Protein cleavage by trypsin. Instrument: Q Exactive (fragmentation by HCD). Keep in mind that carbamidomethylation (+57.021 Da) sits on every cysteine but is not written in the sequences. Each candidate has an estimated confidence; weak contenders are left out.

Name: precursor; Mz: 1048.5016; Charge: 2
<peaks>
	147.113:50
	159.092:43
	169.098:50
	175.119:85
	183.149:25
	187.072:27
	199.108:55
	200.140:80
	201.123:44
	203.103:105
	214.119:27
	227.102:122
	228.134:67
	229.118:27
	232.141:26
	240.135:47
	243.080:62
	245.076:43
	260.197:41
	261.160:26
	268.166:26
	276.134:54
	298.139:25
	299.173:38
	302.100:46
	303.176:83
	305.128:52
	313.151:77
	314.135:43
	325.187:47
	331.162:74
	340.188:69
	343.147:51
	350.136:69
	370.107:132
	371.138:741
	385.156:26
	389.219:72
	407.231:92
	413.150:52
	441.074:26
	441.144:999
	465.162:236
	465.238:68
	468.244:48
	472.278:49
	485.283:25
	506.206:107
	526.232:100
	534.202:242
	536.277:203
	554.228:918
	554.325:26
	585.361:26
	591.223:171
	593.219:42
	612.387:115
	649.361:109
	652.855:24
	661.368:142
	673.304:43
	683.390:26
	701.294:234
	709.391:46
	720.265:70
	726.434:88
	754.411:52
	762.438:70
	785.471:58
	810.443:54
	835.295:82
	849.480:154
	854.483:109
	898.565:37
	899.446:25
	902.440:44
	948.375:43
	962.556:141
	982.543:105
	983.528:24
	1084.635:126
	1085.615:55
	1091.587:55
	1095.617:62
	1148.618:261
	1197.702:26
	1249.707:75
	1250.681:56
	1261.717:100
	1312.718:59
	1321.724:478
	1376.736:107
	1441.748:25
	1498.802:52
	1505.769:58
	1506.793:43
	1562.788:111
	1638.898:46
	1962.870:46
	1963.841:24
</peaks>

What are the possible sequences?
{"[Gln->pyro-Glu]-QMQYGEDLGELSLIEM[Oxidation]LK": "high"}

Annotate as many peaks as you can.
y1 (147.113), y2 (260.197), y3 (407.231), y4 (536.277), y5 (649.361), y6 (762.438), y7 (849.480), y8 (962.556), y9 (1091.587), y10 (1148.618), y11 (1261.717), y12 (1376.736), y13 (1505.769), y14 (1562.788), b2 (243.080), b3 (371.138), b4 (534.202), b5 (591.223), b6 (720.265), b7 (835.295), b8 (948.375), y3-H2O (389.219), y4-CH4SO (472.278), y5-CH4SO (585.361), y7-CH4SO (785.471), y8-CH4SO (898.565), y11-CH4SO (1197.702), y14-CH4SO (1498.802), a3 (343.147), a4 (506.206), int. GED (302.100), int. YGE (350.136), int. YGED (465.162)

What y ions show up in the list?
y1, y2, y3, y4, y5, y6, y7, y8, y9, y10, y11, y12, y13 and y14.

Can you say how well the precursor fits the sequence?
Error +1.6 ppm vs. calculated m/z 1048.4999.

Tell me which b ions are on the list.
b2, b3, b4, b5, b6, b7 and b8.

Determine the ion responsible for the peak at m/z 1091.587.
The signal at m/z 1091.587 is annotated y9: the last 9 residues (ELSLIEMLK), charge 1+.